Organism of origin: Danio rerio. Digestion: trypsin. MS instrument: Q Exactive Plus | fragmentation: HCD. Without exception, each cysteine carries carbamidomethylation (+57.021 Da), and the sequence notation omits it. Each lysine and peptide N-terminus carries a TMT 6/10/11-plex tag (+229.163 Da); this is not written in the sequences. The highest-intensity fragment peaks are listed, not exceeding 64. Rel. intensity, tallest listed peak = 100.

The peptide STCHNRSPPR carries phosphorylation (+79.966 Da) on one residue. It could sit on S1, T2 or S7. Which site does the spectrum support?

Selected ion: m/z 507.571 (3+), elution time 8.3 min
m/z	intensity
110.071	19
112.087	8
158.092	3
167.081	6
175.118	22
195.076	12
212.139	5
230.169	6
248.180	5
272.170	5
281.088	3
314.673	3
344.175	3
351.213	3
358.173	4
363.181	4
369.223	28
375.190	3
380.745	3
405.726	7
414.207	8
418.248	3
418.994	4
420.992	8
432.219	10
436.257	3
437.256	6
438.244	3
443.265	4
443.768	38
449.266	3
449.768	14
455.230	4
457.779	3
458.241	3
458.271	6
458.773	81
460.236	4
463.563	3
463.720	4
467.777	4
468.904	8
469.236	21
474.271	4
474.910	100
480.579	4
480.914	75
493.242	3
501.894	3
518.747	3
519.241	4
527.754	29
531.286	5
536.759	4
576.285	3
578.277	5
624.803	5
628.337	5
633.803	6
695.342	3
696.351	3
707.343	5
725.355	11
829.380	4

Ion(s) b4(2+) at 358.173, b3 at 578.277 and b5 at 829.380: match for S7, no match for T2. The ions b4(2+) at 358.173, b3 at 578.277 and b5 at 829.380 fit S7 and not S1. The modification sits at S7, so the peptide is STCHNRS[+79.9663]PPR.

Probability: 0.99
Peak assignments: precursor-H3PO4(3+) at 474.910, b7-H3PO4(2+) at 527.754, y3 at 369.223, y1 at 175.118, imm H at 110.071, imm R-NH3 at 112.087, tag ion at 230.169, b9-H3PO4(2+) at 624.803, y2 at 272.170, b3 at 578.277, b4(2+) at 358.173, b5 at 829.380, y4-H3PO4 at 438.244, y1-NH3 at 158.092, b2 at 418.248, b8-H3PO4(2+) at 576.285, y3-H2O at 351.213, precursor-NH3(3+) at 501.894, b6(2+) at 493.242